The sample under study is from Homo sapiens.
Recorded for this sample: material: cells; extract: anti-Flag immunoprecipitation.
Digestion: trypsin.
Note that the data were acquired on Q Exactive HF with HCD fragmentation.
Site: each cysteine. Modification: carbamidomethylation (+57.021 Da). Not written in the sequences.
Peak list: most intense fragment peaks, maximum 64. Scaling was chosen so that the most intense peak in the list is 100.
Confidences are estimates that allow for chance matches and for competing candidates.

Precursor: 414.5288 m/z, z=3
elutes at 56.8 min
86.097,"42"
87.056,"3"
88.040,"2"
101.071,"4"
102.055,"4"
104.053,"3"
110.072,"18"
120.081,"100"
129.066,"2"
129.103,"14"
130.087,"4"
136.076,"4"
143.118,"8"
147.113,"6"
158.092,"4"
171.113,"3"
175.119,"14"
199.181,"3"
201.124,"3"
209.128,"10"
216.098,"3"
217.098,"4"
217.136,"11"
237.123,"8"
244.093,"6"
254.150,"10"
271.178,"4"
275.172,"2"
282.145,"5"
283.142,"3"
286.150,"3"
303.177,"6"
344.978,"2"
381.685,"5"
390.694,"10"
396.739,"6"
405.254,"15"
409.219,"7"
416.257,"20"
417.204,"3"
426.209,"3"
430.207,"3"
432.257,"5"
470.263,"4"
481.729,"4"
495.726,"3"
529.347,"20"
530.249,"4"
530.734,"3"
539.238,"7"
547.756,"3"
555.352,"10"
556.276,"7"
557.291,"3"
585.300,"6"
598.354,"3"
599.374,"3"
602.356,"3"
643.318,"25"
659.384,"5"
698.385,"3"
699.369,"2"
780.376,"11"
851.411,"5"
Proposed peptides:
#1 FNEAHSFSFR | near certain
PTMs: none | Formula: C57H76N16O16 | Monoisotopic mass: 1240.5625 Da | Error: +1.6 ppm | Intensity explained: 44% | Bonds covered: 6 of 9 | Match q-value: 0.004 | Protein: Actin-binding protein WASF1 (WASF1, Q92558) | Protein positions: 56-65 | Observed mass: 1240.565 Da | Peptide ends: one end was not made by the enzyme | Residues whose order the peaks leave open: N2-E3, S6-F7, S8-F9
Ions assigned:
mz,ion
87.056,immonium N
102.055,immonium E
110.072,immonium H
120.081,immonium F
158.092,y1-NH3
175.119,y1
216.098,int(NE-CO)
244.093,int(NE)
381.685,y6-H2O²⁺
390.694,y6²⁺
409.219,y3
417.204,y7-H2O²⁺
426.209,y7²⁺
481.729,y8-H2O²⁺
539.238,y9-NH3²⁺
547.756,y9²⁺
643.318,y5
780.376,y6
851.411,y7